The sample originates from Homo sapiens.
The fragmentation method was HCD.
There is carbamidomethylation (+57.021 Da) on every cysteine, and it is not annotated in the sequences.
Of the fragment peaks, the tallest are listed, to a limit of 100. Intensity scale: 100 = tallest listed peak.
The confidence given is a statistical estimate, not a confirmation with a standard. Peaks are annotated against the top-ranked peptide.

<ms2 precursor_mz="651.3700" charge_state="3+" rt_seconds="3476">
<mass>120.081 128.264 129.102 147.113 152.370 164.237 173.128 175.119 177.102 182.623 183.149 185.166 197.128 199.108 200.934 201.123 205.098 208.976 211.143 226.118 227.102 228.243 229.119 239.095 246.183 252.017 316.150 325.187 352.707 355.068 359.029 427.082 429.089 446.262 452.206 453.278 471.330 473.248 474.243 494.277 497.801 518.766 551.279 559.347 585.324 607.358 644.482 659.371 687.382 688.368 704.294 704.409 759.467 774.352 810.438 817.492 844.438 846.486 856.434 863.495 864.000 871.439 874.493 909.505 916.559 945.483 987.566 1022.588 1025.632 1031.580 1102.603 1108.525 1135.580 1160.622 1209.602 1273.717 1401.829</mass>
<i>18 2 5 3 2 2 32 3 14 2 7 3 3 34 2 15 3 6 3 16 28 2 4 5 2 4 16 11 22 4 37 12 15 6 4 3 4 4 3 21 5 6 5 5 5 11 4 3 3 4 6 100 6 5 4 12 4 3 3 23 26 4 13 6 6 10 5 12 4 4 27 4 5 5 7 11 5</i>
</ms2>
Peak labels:
y1 +R	175.12
y4 +AFT	494.28
y5 +L	607.36
y6 +P	704.41
y6^2	352.71
y7 +L	817.49
y8 +V	916.56
y9 +D	1031.58
y10 +E	1160.62
y11 +L	1273.72
y12 +K	1401.83
y15^2 +PQV	863.50
b2 +PE	227.10
b4 +PQ	452.21
b5 +V	551.28
b9^2	518.77
b10 +V	1135.58
y6-17	687.38
a2	199.11
int(LP-28)	183.15
int(LP)	211.14
int(PQ)	226.12
int(PQV)	325.19
int(PQVK)	453.28
immonium F	120.08
y15^2 M+1	864.00
Top hit: PEPQVKLEDVLPLAFTR 0.99
Mods: none
Chemical formula: C90H146N22O26
Monoisotopic mass: 1951.0779 Da
Cleavages seen: 12 of 16
Source protein: Heterochromatin protein 1-binding protein 3 (HP1BP3, Q5SSJ5)
Protein positions: 253-269
Organism: Homo sapiens
Order not shown by the fragments: P1-E2, P3-Q4, A14-T16